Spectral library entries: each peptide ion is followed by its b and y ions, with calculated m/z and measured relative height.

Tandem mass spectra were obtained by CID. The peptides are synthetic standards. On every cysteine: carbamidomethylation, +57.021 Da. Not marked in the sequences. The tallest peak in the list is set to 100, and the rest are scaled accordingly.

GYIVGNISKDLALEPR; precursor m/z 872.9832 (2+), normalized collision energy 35
272.172 | 28 y(2)
334.176 | 12 b(3)
401.214 | 11 y(3)
433.245 | 3 b(4)
471.274 | 3 y(8)^2+
490.266 | 1 b(5)
514.298 | 15 y(4)
524.277 | 3 b(10)^2+
571.332 | 4 y(10)^2+
580.819 | 3 b(11)^2+
585.336 | 24 y(5)
604.309 | 8 b(6)
616.338 | 4 b(12)^2+
628.354 | 15 y(11)^2+
656.865 | 21 y(12)^2+
672.880 | 9 b(13)^2+
698.420 | 52 y(6)
706.399 | 59 y(13)^2+
717.393 | 20 b(7)
737.401 | 7 b(14)^2+
762.941 | 27 y(14)^2+
785.927 | 9 b(15)^2+
804.425 | 11 b(8)
813.446 | 41 y(7)
844.473 | 43 y(15)^2+
932.520 | 4 b(9)
941.541 | 24 y(8)
1028.573 | 100 y(9)
1047.547 | 35 b(10)
1141.658 | 24 y(10)
1160.631 | 13 b(11)
1231.668 | 12 b(12)
1255.700 | 17 y(11)
1312.722 | 56 y(12)
1344.752 | 16 b(13)
1411.790 | 20 y(13)
1473.795 | 41 b(14)
1570.848 | 4 b(15)

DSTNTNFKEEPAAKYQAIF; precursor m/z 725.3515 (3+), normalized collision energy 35
279.170 | 5 y(2)
350.207 | 2 y(3)
385.216 | 1 y(6)^2+
456.253 | 1 y(8)^2+
478.266 | 2 y(4)
504.779 | 24 y(9)^2+
519.205 | 5 b(5)
569.301 | 5 y(10)^2+
583.752 | 19 b(10)^2+
632.278 | 21 b(11)^2+
633.247 | 21 b(6)
641.329 | 4 y(5)
667.797 | 22 b(12)^2+
697.869 | 29 y(12)^2+
703.315 | 23 b(13)^2+
767.363 | 4 b(14)^2+
769.424 | 4 y(6)
771.404 | 3 y(13)^2+
780.316 | 3 b(7)
828.425 | 6 y(14)^2+
840.461 | 8 y(7)
848.894 | 4 b(15)^2+
878.949 | 5 y(15)^2+
908.411 | 2 b(8)
911.499 | 5 y(8)
912.924 | 12 b(16)^2+
935.970 | 6 y(16)^2+
948.442 | 100 b(17)^2+
986.494 | 4 y(17)^2+
1004.984 | 94 b(18)^2+
1008.551 | 14 y(9)
1037.453 | 3 b(9)
1166.496 | 14 b(10)
1405.623 | 3 b(13)

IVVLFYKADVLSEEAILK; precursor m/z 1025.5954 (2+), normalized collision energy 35
312.228 | 10 b(3)
373.281 | 4 y(3)
425.312 | 5 b(4)
444.318 | 5 y(4)
558.811 | 2 y(10)^2+
572.381 | 13 b(5)
573.361 | 11 y(5)
574.839 | 2 b(10)^2+
594.330 | 2 y(11)^2+
658.377 | 7 y(12)^2+
674.897 | 4 b(12)^2+
702.403 | 6 y(6)
735.444 | 19 b(6)
739.909 | 10 y(13)^2+
789.435 | 32 y(7)
803.940 | 7 b(14)^2+
813.443 | 14 y(14)^2+
839.459 | 13 b(15)^2+
863.539 | 7 b(7)
869.985 | 27 y(15)^2+
896.001 | 5 b(16)^2+
902.519 | 36 y(8)
919.519 | 38 y(16)^2+
934.576 | 25 b(8)
952.543 | 5 b(17)^2+
969.053 | 2 y(17)^2+
1001.588 | 30 y(9)
1049.603 | 18 b(9)
1116.615 | 41 y(10)
1148.671 | 22 b(10)
1187.652 | 100 y(11)
1261.755 | 20 b(11)
1315.747 | 48 y(12)
1348.787 | 9 b(12)
1477.830 | 5 b(13)
1478.810 | 55 y(13)
1606.873 | 8 b(14)
1625.879 | 22 y(14)
1677.910 | 7 b(15)
1738.963 | 5 y(15)
1790.994 | 9 b(16)
1904.078 | 3 b(17)